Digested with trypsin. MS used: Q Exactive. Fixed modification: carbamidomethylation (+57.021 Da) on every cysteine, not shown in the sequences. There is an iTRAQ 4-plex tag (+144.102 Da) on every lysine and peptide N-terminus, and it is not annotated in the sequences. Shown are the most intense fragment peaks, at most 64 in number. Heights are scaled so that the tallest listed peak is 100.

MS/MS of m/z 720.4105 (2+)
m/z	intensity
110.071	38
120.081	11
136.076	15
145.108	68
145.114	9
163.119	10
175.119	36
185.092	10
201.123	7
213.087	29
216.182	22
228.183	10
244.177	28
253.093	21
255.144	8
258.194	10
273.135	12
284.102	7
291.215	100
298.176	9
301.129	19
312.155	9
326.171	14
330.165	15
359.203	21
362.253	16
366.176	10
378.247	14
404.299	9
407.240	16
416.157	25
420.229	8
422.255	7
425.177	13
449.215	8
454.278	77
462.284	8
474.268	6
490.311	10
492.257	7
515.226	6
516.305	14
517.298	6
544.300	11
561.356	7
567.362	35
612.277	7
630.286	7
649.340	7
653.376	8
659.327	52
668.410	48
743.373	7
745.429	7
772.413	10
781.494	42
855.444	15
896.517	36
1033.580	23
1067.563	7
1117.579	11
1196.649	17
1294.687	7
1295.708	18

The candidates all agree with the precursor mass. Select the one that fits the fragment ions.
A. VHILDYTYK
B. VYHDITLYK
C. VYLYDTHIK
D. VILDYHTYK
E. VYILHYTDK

Answer: B (VYHDITLYK).

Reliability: near certain, 99%
Ion assignments:
291.215	y1
454.278	y2
567.362	y3
668.410	y4
781.494	y5
896.517	y6
1033.580	y7
517.298	y7^2
1196.649	y8
244.177	b1
407.240	b2
544.300	b3
659.327	b4
330.165	b4^2
772.413	b5
855.444	b6-H2O
216.182	a1
516.305	a3
253.093	internal HD
273.135	internal YH-CO
301.129	internal YH
366.176	internal HDI
416.157	internal YHD
110.071	imm(H)
136.076	imm(Y)
145.108	whole tag